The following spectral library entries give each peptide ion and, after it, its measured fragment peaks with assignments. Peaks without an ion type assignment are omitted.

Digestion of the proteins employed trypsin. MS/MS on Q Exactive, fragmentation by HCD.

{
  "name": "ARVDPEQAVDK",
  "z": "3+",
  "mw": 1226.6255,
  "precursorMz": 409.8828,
  "data": [[101.071, 22, "Imm-Q"], [102.055, 52, "Imm-E"], [112.087, 8, "Imm-R-NH3"], [129.102, 42, "y1-H2O"], [130.086, 22, "y1-NH3"], [147.113, 37, "y1"], [211.122, 8, "b2-NH3"], [228.147, 8, "b2"], [262.139, 35, "y2"], [270.150, 8, "b5++"], [361.209, 15, "y3"], [432.245, 28, "y4"], [442.241, 100, "b4"], [539.293, 32, "b5"], [543.278, 19, "y5-NH3"], [560.304, 13, "y5"], [668.335, 20, "b6"]]
}
Confidence: 99%

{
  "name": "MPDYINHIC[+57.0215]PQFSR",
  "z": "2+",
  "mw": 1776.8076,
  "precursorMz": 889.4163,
  "data": [[136.076, 23, "Imm-Y"], [175.119, 49, "y1"], [213.087, 13, "PD internal"], [262.152, 10, "y2"], [344.126, 26, "b3"], [376.151, 26, "PDY internal"], [409.220, 9, "y3"], [479.197, 25, "a4"], [507.190, 30, "b4"], [579.775, 16, "y9++"], [592.283, 17, "a5"], [617.309, 11, "y5-NH3"], [620.275, 18, "b5"], [634.332, 59, "y5"], [636.322, 13, "y10++"], [717.850, 43, "y11++"], [734.315, 14, "b6"], [766.851, 9, "y12-NH3++"], [775.360, 21, "y12++"], [794.361, 100, "y6"], [815.379, 13, "y13-NH3++"], [823.891, 47, "y13++"], [871.371, 25, "b7"], [880.404, 25, "precursor-H2O++"], [880.901, 50, "precursor-NH3++"], [907.445, 60, "y7"], [956.471, 10, "a8"], [984.457, 27, "b8"], [1044.505, 56, "y8"], [1141.512, 10, "y9-NH3"], [1144.491, 17, "b9"], [1158.547, 84, "y9"], [1271.632, 22, "y10"], [1434.706, 9, "y11"], [1549.714, 14, "y12"]]
}
Confidence: 99%

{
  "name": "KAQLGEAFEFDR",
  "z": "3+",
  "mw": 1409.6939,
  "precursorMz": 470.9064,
  "data": [[101.071, 2, "Imm-Q"], [102.055, 18, "Imm-E"], [120.081, 100, "Imm-F"], [158.092, 3, "y1-NH3"], [159.076, 1, "GE-CO internal"], [175.119, 34, "y1"], [187.072, 8, "GE internal"], [200.103, 2, "AQ internal"], [200.140, 3, "b2"], [212.139, 2, "b4-H2O++"], [219.113, 6, "y3++"], [242.149, 2, "QL internal"], [249.123, 9, "FE-CO internal"], [249.655, 2, "b5++"], [258.109, 2, "GEA internal"], [259.108, 3, "FE-H2O internal"], [273.120, 5, "y2-NH3"], [277.118, 7, "FE internal"], [290.146, 8, "y2"], [311.172, 3, "b3-NH3"], [313.186, 2, "AQL internal"], [328.198, 6, "b3"], [357.166, 4, "y5++"], [413.288, 2, "a4"], [420.188, 4, "y3-NH3"], [428.213, 2, "QLGE internal"], [437.214, 47, "y3"], [441.284, 6, "b4"], [498.303, 8, "b5"], [548.246, 12, "y4-H2O"], [566.256, 58, "y4"], [609.331, 3, "b6-H2O"], [610.324, 2, "b6-NH3"], [627.346, 27, "b6"], [670.392, 5, "a7"], [680.373, 6, "b7-H2O"], [681.362, 3, "b7-NH3"], [698.384, 30, "b7"], [713.325, 28, "y5"], [784.362, 9, "y6"], [845.453, 6, "b8"]]
}
Confidence: 99%